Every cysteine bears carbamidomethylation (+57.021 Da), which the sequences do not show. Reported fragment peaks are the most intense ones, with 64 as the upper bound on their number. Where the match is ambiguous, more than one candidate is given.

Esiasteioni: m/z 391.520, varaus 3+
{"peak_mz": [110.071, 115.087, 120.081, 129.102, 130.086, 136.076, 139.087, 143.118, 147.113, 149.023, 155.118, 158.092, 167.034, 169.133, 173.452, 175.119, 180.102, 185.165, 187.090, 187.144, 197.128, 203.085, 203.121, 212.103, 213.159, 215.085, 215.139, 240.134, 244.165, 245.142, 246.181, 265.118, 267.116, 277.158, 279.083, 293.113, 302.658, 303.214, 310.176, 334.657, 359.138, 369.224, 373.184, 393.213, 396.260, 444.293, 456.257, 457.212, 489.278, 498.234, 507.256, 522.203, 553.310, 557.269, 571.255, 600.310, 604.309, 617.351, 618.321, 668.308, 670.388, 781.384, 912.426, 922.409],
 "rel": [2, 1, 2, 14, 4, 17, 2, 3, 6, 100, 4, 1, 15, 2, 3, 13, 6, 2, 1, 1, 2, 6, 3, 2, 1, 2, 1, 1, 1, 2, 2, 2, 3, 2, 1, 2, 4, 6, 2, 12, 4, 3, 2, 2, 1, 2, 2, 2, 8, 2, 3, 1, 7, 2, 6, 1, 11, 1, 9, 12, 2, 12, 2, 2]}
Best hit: IM[Oxidation]MYEGEKR
Match confidence: 0.75
Alternatives: IMM[Oxidation]YEGEKR, 0.20
Species: Sulfurospirillum multivorans
What each peak is, assuming the first: 175.119 (y1), 303.214 (y2), 489.278 (y4), 245.142 (y4(2+)), 618.321 (y5), 781.384 (y6), 912.426 (y7), 158.092 (y1-17), 600.310 (y5-18), 197.128 (b2-64), 136.076 (Imm-Y)

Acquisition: Species listed for the study: Sulfurospirillum multivorans and Sulfurospirillum cavolei NBRC 109482. Cells lysed by bead mill; crude extract run briefly into SDS gel, band excised, reduced, alkylated, trypsin digested, ZipTip desalted; nano-LC C18 90 min gradient, Orbitrap Fusion DDA with HCD. Sample conditions: material: cells; extract: crude extract, short SDS gel cleanup. Digest: trypsin. These are HCD spectra acquired on Orbitrap Fusion.